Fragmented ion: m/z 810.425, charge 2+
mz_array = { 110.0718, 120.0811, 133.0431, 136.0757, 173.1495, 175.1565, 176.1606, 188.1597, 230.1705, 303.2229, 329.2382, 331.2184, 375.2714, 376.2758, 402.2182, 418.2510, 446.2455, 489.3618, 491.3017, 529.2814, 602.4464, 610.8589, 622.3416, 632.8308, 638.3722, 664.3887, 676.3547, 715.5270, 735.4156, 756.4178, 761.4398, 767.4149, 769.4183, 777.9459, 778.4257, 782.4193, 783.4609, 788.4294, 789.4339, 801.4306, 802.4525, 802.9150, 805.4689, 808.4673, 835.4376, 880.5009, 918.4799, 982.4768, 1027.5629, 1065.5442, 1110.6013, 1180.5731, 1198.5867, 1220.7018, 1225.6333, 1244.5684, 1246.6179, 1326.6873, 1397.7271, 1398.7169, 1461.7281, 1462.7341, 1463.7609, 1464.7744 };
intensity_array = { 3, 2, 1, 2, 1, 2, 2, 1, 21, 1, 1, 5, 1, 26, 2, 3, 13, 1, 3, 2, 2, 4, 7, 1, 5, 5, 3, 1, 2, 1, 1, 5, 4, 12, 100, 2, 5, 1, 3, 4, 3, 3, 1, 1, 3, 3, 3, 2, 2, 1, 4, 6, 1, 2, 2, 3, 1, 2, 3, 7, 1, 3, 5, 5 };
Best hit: (tmt)-TDM(ox)FIEFDK(tmt), probability 99%
Share of listed intensity explained: 66%; Backbone bonds with an ion: 8 of 8; Neutral mass: 1618.835 Da; Peptide ends: one end was not made by the enzyme
Annotation: 120.0811 immonium F; 230.1705 tag ion; 303.2229 a1; 331.2184 b1; 376.2758 y1; 418.2510 a2; 446.2455 b2; 491.3017 y2; 529.2814 b3-CH4SO; 638.3722 y3; 676.3547 b4-CH4SO; 767.4149 y4; 778.4257 parent-CH4SO²⁺; 789.4339 b5-CH4SO; 880.5009 y5; 918.4799 b6-CH4SO; 982.4768 b6; 1027.5629 y6; 1065.5442 b7-CH4SO; 1110.6013 y7-CH4SO; 1180.5731 b8-CH4SO; 1225.6333 y8-CH4SO; 1244.5684 b8

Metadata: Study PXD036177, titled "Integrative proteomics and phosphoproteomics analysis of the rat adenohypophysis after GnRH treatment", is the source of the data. The sample comes from Rattus norvegicus. Sample conditions: material: adenohypophysis; multiplexed conditions: negative control and GnRH (gonadorelin) treated. Enzymatic digestion was performed using trypsin. MS2 spectra: HCD, acquired on Q Exactive HF.